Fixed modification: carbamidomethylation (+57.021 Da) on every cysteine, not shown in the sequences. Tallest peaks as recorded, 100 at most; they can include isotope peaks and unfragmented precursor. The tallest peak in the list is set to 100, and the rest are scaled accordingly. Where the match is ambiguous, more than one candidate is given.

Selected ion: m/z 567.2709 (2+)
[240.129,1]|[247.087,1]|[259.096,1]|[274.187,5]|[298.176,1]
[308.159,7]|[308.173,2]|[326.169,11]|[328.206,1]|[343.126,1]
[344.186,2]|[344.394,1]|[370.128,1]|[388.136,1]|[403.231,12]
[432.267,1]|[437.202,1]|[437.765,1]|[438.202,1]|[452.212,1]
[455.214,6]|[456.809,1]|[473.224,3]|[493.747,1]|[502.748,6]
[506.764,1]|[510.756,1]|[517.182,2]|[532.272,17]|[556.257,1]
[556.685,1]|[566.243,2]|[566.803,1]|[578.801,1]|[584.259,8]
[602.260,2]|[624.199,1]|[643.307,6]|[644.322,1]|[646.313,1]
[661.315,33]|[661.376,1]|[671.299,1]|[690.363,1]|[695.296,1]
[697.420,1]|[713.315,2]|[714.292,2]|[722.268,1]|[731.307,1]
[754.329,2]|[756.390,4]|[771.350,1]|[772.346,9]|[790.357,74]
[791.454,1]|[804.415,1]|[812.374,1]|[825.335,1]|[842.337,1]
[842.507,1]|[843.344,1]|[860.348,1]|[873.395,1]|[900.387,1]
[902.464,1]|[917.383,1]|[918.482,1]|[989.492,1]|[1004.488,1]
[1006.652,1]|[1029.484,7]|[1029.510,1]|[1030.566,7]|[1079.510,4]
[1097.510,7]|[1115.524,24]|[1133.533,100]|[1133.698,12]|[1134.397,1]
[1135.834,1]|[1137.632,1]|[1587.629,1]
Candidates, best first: {"EK(hib)EEEEVR": "90%"}
Mods: hydroxyisobutyrylation on K2
Chemical formula: C46H76N12O21
Monoisotopic mass: 1132.5248 Da
Matched intensity: 70%
Bond coverage: 6 of 7
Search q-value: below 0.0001
Protein: DnaJ homolog subfamily C member 2 (Dnajc2, P54103)
Position in protein: 325-332
Explained peaks:
  274.187 y2
  326.169 b2-H2O
  388.136 int EEE
  403.231 y3
  455.214 b3-H2O
  473.224 b3
  493.747 y7-H2O^2+
  502.748 y7^2+
  532.272 y4
  584.259 b4-H2O
  602.260 b4
  643.307 y5-H2O
  661.315 y5
  731.307 b5
  772.346 y6-H2O
  790.357 y6
  842.337 b6-H2O
  860.348 b6
  1004.488 y7
  1133.533 p

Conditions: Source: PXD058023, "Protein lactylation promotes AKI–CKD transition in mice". Species of origin: Mus musculus. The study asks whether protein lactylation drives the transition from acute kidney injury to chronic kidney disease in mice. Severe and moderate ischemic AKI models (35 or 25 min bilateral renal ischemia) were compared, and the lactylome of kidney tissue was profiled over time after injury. Recorded for this sample: material: kidney. The proteins were cleaved with trypsin. Instrument used: timsTOF Pro. Peaks come from MaxQuant's processed lists, in which most multiply charged fragments are given as 1+.